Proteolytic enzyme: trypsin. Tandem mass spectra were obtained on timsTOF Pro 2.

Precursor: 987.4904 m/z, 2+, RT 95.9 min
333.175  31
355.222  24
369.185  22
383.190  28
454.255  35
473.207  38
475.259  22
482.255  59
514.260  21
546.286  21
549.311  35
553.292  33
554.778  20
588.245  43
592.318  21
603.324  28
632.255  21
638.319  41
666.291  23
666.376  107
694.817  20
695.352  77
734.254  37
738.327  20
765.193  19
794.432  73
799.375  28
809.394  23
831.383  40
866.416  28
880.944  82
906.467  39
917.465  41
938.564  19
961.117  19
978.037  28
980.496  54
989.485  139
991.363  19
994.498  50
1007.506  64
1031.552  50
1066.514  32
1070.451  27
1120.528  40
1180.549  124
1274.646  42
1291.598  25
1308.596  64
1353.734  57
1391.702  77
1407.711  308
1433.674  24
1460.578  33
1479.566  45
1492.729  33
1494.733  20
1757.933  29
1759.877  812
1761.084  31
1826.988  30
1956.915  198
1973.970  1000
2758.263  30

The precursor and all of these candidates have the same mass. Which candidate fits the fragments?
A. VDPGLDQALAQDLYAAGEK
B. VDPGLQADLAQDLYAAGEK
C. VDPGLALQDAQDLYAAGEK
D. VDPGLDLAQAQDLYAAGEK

Option C.

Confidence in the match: almost certain
Annotation:
m/z 333.175: y_3
m/z 383.190: int DPGL
m/z 475.259: y_5
m/z 482.255: b_5
m/z 553.292: b_6
m/z 638.319: y_6
m/z 666.376: b_7
m/z 794.432: b_8
m/z 866.416: y_8
m/z 980.496: b_10
m/z 994.498: y_9
m/z 1180.549: y_11
m/z 1291.598: y_12-NH3
m/z 1308.596: y_12
m/z 1492.729: y_14
m/z 1759.877: y_17
m/z 1973.970: parent